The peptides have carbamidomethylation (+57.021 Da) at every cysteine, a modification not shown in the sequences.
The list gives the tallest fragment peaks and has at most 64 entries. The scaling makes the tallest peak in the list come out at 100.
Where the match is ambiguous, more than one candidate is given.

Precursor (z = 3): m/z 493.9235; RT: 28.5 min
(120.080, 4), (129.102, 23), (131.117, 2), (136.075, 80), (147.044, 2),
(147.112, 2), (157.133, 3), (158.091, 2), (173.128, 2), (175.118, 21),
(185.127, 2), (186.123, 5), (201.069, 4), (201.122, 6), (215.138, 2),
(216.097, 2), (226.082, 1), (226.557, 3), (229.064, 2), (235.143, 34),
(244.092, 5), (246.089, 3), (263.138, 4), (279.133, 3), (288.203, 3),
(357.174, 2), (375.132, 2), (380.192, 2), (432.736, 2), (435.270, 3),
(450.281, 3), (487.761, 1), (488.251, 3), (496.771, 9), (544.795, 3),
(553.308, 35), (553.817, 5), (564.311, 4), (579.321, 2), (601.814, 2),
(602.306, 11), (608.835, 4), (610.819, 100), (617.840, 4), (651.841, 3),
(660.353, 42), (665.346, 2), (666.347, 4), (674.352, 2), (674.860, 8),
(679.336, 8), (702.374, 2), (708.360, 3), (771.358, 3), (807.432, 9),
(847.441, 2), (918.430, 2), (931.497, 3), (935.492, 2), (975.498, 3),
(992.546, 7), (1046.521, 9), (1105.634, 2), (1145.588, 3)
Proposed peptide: MNELGKKDEFIR, probability 99%
PTMs: none; Elemental formula: C64H106N18O20S; Monoisotopic mass: 1478.7551 Da; Matched intensity: 17%; Bonds covered: 10 of 11; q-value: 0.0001; From protein: DUF4895 domain-containing protein (Ferpe_1856, H9UEG3); Measured neutral mass: 1478.749 Da
Matched peaks:
(120.080, 4) imm. F, (129.102, 23) n/a, (131.117, 2) n/a, (136.075, 80) n/a, (147.044, 2) n/a,
(147.112, 2) n/a, (157.133, 3) n/a, (158.091, 2) y1-17, (173.128, 2) n/a, (175.118, 21) y1,
(185.127, 2) n/a, (186.123, 5) n/a, (201.069, 4) n/a, (201.122, 6) n/a, (215.138, 2) n/a,
(216.097, 2) n/a, (226.082, 1) n/a, (226.557, 3) n/a, (229.064, 2) b2-17, (235.143, 34) n/a,
(244.092, 5) n/a, (246.089, 3) b2, (263.138, 4) n/a, (279.133, 3) n/a, (288.203, 3) y2,
(357.174, 2) n/a, (375.132, 2) b3, (380.192, 2) n/a, (432.736, 2) n/a, (435.270, 3) y3,
(450.281, 3) n/a, (487.761, 1) n/a, (488.251, 3) prec-17^3+, (496.771, 9) n/a, (544.795, 3) n/a,
(553.308, 35) n/a, (553.817, 5) n/a, (564.311, 4) y4, (579.321, 2) n/a, (601.814, 2) n/a,
(602.306, 11) n/a, (608.835, 4) y10-18^2+, (610.819, 100) n/a, (617.840, 4) y10^2+, (651.841, 3) n/a,
(660.353, 42) n/a, (665.346, 2) n/a, (666.347, 4) y11-17^2+, (674.352, 2) n/a, (674.860, 8) y11^2+,
(679.336, 8) y5, (702.374, 2) n/a, (708.360, 3) n/a, (771.358, 3) n/a, (807.432, 9) y6,
(847.441, 2) n/a, (918.430, 2) n/a, (931.497, 3) n/a, (935.492, 2) n/a, (975.498, 3) n/a,
(992.546, 7) y8, (1046.521, 9) n/a, (1105.634, 2) y9, (1145.588, 3) n/a

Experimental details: The material is from Fervidobacterium pennivorans DSM 9078. The sample: strain: DSM 9078; genome: CP003260. The protein sample was treated with trypsin for digestion. Acquisition was done on Orbitrap Exploris 480.